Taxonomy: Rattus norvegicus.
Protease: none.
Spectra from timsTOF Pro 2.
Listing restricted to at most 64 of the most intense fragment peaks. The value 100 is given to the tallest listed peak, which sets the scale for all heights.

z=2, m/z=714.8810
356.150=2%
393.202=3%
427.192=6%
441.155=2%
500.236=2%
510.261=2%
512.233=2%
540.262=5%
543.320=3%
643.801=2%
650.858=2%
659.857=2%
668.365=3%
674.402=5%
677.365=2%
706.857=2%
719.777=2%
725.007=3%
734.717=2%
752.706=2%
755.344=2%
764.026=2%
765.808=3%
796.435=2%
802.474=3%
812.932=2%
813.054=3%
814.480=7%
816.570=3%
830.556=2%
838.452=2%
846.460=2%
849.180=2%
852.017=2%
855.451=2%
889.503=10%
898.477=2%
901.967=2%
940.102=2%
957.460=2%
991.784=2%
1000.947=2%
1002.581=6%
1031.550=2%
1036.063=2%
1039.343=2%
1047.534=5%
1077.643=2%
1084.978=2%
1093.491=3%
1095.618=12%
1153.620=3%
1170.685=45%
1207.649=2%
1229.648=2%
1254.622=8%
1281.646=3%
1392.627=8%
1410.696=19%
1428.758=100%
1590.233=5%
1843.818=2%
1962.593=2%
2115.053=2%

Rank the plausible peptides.
EEPAISQAKKATVG
Estimated probability: 99%

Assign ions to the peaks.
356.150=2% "b3"
393.202=3% "?"
427.192=6% "b4"
441.155=2% "?"
500.236=2% "?"
510.261=2% "?"
512.233=2% "?"
540.262=5% "b5"
543.320=3% "?"
643.801=2% "?"
650.858=2% "?"
659.857=2% "?"
668.365=3% "b13-H2O^2"
674.402=5% "y7"
677.365=2% "b13^2"
706.857=2% "?"
719.777=2% "?"
725.007=3% "?"
734.717=2% "?"
752.706=2% "?"
755.344=2% "b7"
764.026=2% "?"
765.808=3% "?"
796.435=2% "?"
802.474=3% "y8"
812.932=2% "?"
813.054=3% "?"
814.480=7% "?"
816.570=3% "?"
830.556=2% "?"
838.452=2% "?"
846.460=2% "?"
849.180=2% "?"
852.017=2% "?"
855.451=2% "?"
889.503=10% "y9"
898.477=2% "?"
901.967=2% "?"
940.102=2% "?"
957.460=2% "?"
991.784=2% "?"
1000.947=2% "?"
1002.581=6% "y10"
1031.550=2% "?"
1036.063=2% "?"
1039.343=2% "?"
1047.534=5% "?"
1077.643=2% "?"
1084.978=2% "?"
1093.491=3% "?"
1095.618=12% "?"
1153.620=3% "b11"
1170.685=45% "y12"
1207.649=2% "?"
1229.648=2% "?"
1254.622=8% "b12"
1281.646=3% "?"
1392.627=8% "?"
1410.696=19% "?"
1428.758=100% "prec"
1590.233=5% "?"
1843.818=2% "?"
1962.593=2% "?"
2115.053=2% "?"

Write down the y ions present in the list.
y7, y8, y9, y10 and y12.

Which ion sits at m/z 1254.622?
The annotation at m/z 1254.622 is b12, which stands for the first 12 residues (EEPAISQAKKAT), charge 1+.

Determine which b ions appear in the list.
b3, b4, b5, b7, b11, b12 and b13.